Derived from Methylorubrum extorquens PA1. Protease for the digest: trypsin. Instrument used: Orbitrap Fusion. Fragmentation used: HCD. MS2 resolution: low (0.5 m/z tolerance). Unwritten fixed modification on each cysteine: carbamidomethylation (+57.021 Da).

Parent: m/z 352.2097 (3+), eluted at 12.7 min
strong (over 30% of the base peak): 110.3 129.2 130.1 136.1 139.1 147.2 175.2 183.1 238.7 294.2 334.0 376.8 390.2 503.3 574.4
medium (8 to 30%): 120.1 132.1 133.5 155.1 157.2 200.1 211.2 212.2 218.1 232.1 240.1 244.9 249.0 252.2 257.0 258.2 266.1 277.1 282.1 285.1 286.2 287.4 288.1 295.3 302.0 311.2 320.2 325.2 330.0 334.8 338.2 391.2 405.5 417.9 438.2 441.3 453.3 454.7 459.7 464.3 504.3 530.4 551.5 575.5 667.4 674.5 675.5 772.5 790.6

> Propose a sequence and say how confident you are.
1. RHPILGYAK (confidence 99%)

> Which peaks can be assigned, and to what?
y1 147.2
y2 218.1
y4 438.2
y5 551.5
b2 294.2
b6 674.5
b8 2+ 454.7
a2 266.1
a1 or y1-H2O 129.2
H immonium 110.3
Y immonium 136.1

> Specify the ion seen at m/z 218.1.
It is y2 at m/z 218.1: the last 2 residues (AK), charge 1+.

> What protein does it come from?
Peptidase M23B (TK0001_5153, A0A2N9AWS1), residues 546 to 554 (shared; other genes: 1).

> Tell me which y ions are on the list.
y1, y2, y4 and y5.

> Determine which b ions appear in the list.
b2, b6 and b8.